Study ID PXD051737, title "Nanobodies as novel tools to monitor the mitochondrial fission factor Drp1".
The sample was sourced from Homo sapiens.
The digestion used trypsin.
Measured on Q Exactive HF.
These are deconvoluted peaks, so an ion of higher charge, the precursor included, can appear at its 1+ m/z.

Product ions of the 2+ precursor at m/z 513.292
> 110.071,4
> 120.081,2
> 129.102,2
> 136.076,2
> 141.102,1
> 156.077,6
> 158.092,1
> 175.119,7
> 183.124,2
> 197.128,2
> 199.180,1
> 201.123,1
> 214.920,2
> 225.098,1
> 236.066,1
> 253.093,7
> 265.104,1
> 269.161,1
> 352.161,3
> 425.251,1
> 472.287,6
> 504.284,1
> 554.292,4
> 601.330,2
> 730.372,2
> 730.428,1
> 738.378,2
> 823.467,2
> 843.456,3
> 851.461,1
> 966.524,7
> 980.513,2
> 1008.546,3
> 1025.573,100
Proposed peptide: [Delta:H(2)C(2)]-RLEEPSLR - moderate
Measured neutral mass: 1024.569 Da
Annotated peaks:
* 175.12 = y(1)
* 472.29 = y(4)
* 601.33 = y(5)
* 730.37 = y(6)
* 843.46 = y(7)
* 183.12 = b(1)
* 425.25 = b(3)
* 554.29 = b(4)
* 738.38 = b(6)
* 851.46 = b(7)
* 158.09 = y(1)-17
* 823.47 = a(7)
* 504.28 = precursor-18^2+
* 1025.57 = precursor